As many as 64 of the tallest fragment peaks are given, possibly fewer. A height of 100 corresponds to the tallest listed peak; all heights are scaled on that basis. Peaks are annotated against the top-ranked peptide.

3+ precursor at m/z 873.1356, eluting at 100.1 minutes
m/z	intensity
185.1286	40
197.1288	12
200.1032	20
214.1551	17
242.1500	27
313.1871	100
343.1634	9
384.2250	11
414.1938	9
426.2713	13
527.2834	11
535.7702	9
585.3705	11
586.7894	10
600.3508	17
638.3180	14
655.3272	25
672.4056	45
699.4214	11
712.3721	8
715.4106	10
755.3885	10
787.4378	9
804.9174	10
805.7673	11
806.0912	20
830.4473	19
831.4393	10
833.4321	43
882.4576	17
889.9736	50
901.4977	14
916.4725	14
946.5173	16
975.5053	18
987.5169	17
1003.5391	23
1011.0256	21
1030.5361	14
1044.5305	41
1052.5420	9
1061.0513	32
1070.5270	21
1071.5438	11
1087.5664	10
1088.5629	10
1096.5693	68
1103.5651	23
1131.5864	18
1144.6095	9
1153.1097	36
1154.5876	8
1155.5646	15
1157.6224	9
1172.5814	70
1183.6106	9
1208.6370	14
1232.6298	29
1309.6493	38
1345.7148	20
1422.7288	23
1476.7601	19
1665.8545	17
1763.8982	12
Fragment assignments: 585.3705 y5, 672.4056 y6 +S, 787.4378 y7 +D, 916.4725 y8 +E, 987.5169 y9 +A, 1044.5305 y10 +G, 1172.5814 y11 +Q, 1309.6493 y12 +H, 655.3272 y12^2, 1422.7288 y13 +L, 804.9174 y15^2 +SV, 1665.8545 y16 +G, 833.4321 y16^2, 889.9736 y17^2 +L, 946.5173 y18^2 +L, 1003.5391 y19^2 +N, 1061.0513 y20^2 +D, 1096.5693 y21^2 +A, 1153.1097 y22^2 +L, 185.1286 b2 +LA, 313.1871 b3 +Q, 426.2713 b4 +L, 1154.5876 y11-H2O, 1155.5646 y11-NH3, 1052.5420 y20-NH3^2, 1087.5664 y21-H2O^2, 1144.6095 y22-NH3^2, 1208.6370 y23-NH3^2, 197.1288 PV internal, 200.1032 AQ internal, 214.1551 QL-CO internal, 242.1500 QL internal, 343.1634 DNL internal, 384.2250 AQLA internal
Peptide matches:
1) LAQLADNLLGSVLHQGAEDSPVTLR [99%]
Monoisotopic mass: 2616.3871 Da | Precursor mass error: -0.8 ppm | Share of listed intensity explained: 67% | Species: Myxococcus xanthus
Likely also present: TALQNAASVSSLMLTTEAMVAERPK, 3+, precursor 873.79. Ions: 600.3508 y5, 901.4977 y8, 1030.5361 y9, 1131.5864 y10, 1232.6298 y11, 1345.7148 y12, 1476.7601 y13, 1763.8982 y16

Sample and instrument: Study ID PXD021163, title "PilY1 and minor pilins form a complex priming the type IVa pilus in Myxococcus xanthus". Material from Myxococcus xanthus DK 1622 was analysed. Sample conditions: strain: DK1622 derivative. Digestion: trypsin. MS/MS acquired on Q Exactive.